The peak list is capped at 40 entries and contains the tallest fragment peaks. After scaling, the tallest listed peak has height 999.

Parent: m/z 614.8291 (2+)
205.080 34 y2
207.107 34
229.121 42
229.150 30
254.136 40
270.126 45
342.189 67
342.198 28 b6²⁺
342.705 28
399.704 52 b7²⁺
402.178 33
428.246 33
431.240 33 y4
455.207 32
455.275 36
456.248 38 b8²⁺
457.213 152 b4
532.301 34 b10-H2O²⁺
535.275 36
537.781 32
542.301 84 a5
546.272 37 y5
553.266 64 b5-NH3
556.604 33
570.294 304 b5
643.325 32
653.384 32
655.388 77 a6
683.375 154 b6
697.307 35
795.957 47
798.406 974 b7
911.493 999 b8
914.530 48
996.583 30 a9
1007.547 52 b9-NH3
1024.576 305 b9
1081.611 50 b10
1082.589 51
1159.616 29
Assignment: RADNILDILGE - very strong
Mods: none; Elemental formula: C52H89N15O19; Precursor mass error: -1.8 ppm; Explained intensity: 82%; Bonds covered: 7 of 10; Organism: Caulobacter vibrioides; Neutral mass: 1227.644 Da; Specificity: one end was not made by the enzyme; Order taken from the database: R1-N4

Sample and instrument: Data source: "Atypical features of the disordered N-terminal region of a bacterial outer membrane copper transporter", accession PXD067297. The sample was prepared from Caulobacter vibrioides NA1000. The sample was digested using trypsin. Analysis was carried out on timsTOF Pro.